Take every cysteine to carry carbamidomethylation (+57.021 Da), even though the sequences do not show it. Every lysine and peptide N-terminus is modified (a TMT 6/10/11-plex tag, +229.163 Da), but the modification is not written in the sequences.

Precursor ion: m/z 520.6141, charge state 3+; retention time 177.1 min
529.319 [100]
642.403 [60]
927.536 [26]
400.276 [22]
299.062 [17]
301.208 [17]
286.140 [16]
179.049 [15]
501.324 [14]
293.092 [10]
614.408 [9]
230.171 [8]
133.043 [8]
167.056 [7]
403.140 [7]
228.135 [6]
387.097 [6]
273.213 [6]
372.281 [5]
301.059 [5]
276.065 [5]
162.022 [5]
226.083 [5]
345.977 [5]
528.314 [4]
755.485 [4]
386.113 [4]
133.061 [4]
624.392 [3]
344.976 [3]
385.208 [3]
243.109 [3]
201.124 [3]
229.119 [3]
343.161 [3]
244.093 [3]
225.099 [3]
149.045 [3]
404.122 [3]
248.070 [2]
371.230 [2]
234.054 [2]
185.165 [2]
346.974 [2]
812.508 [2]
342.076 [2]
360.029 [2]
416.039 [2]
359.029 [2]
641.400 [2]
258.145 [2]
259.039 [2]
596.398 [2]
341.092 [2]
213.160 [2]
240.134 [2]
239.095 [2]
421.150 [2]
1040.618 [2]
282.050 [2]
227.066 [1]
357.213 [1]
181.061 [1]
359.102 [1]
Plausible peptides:
1. AVELLGDIVQNC (0.99)
Modifications: only the fixed ones
Chemical formula: C64[13C]4H115N16[15N]O22S
Monoisotopic mass: 1558.8228 Da
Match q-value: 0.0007
Organism: Homo sapiens
Termini: one end was not made by the enzyme
Assignments:
immonium C(cam)	133.043
y1	179.049
int IV-CO	185.165
int VE-CO	201.124
int IV	213.160
int VQ	228.135
int VE	229.119
cleaved tag	230.171
int QN	243.109
a1	273.213
y2-NH3	276.065
int LGD	286.140
y2	293.092
b1	301.208
a2	372.281
int GDIV	385.208
b2	400.276
y3-H2O	403.140
y3-NH3	404.122
y3	421.150
a3	501.324
b3	529.319
a4	614.408
b4-H2O	624.392
b4	642.403
b5	755.485
b6	812.508
b7	927.536
b8	1040.618

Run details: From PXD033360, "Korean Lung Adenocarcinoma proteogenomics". Species of origin: Homo sapiens. Recorded for this sample: material: lung tissue; clinical group: never-smoker lung adenocarcinoma without EGFR or ALK alteration; extract: tryptic peptides, high-pH reversed-phase fraction, global proteome; fraction: 17. Peptides were produced with trypsin as the protease. The mass spectrometer used was Q Exactive, with HCD as the fragmentation method.